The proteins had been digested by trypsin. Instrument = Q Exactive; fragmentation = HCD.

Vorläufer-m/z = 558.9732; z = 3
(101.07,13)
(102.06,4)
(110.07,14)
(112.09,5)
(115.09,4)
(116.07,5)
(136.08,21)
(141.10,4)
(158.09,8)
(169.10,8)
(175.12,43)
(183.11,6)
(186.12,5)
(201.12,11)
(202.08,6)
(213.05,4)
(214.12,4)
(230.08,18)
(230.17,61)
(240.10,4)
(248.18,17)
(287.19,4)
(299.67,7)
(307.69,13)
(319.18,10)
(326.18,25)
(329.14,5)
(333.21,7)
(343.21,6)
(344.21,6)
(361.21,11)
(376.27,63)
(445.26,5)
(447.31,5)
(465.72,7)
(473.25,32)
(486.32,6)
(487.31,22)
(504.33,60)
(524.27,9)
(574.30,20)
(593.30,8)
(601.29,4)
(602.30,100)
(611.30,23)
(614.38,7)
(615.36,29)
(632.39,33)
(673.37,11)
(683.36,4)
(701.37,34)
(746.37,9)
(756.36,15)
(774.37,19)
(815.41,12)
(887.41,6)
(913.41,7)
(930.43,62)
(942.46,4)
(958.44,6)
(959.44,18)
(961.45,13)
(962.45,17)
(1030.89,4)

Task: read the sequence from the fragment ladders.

A neutral mass of 1673.898 Da follows from the precursor at m/z 558.9732 with charge 3+.

y series, read from the C-terminus, starting from water plus a proton (19.018):
y1 376.27: +357.25 = K(+229.16)
y2 504.33: +128.06 = Q
y3 632.39: +128.06 = Q
Spacing between the final y ion and MH+: 1042.52 = an unresolved gap

b-ion ladder, read starting at the N-terminus, from a single proton (1.007):
b1 287.19: +286.18 = G with the terminal +229.16
b2 344.21: +57.02 = G
b3 473.25: +129.04 = E
b4 602.30: +129.05 = E
b5 701.37: +99.07 = V
b6 815.41: +114.04 = N
b7 930.43: +115.02 = D

Between the cleavages of b 930.43 and y 632.39, by the precursor mass: 113.09 = L/I

The sequence assigned to this spectrum is [TMT6plex]-GGEEVNDLQQK[TMT6plex], and its computed mass is 1673.899 Da. Telling L from I takes more than these masses.

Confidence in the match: 0.99
Interpreted peaks: 101.07 imm(Q) | 102.06 imm(E) | 186.12 VN-CO internal | 202.08 ND-CO internal | 214.12 VN internal | 230.08 ND internal | 230.17 cleaved tag | 287.19 b1 | 329.14 VND internal | 344.21 b2 | 376.27 y1 | 445.26 a3 | 473.25 b3 | 486.32 y2-H2O | 487.31 y2-NH3 | 504.33 y2 | 574.30 a4 | 602.30 b4 | 614.38 y3-H2O | 615.36 y3-NH3 | 632.39 y3 | 673.37 a5 | 683.36 b5-H2O | 701.37 b5 | 815.41 b6 | 913.41 b7-NH3 | 930.43 b7